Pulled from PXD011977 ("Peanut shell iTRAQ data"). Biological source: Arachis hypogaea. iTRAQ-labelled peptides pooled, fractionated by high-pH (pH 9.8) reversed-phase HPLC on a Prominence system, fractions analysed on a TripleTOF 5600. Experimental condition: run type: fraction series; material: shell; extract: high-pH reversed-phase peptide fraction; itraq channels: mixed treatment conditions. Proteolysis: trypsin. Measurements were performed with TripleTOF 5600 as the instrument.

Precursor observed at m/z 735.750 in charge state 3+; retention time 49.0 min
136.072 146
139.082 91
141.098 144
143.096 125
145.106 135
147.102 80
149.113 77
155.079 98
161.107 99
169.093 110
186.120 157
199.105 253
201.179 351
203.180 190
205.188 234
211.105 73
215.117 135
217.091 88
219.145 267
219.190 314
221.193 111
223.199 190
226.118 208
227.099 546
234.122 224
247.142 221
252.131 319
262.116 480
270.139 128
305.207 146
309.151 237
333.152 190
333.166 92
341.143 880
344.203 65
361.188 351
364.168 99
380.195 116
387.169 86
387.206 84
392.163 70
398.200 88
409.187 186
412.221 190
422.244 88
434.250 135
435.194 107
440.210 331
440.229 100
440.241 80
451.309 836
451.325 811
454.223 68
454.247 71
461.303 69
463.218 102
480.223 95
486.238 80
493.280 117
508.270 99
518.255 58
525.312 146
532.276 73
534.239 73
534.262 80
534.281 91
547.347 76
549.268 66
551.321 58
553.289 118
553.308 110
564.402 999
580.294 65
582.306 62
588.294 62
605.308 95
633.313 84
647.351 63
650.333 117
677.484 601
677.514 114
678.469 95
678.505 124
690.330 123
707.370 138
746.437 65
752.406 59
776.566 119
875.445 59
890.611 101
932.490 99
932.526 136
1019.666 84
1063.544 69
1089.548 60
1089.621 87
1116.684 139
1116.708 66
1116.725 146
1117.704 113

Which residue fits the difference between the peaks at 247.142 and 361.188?
That is a gap of 114.046, so it matches asparagine (N) (residue mass 114.043).

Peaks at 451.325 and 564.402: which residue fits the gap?
A residue mass of 113.084, that of leucine or isoleucine (L/I), matches the observed gap of 113.077.

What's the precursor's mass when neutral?
The calculation (m/z − 1.00728) × 3 returns 2204.228 Da.

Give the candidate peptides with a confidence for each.
- VFNFAAGPATLPENVLLK(itraq8), 0.99

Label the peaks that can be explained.
mz,ion
451.33,y1
564.40,y2
677.48,y3
776.57,y4
890.61,y5
1116.68,y7
247.14,b2
361.19,b3
650.33,b6
875.45,b9
633.31,b6-17
690.33,b7-17
219.15,a2
226.12,AGP internal
409.19,FNF internal
480.22,FNFA internal

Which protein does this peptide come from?
Phosphoserine aminotransferase (Ahy_Scaffold1g107191, A0A444WUY4), residues 66 to 83.

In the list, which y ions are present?
y1, y2, y3, y4, y5 and y7.

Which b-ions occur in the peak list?
b2, b3, b6 and b9.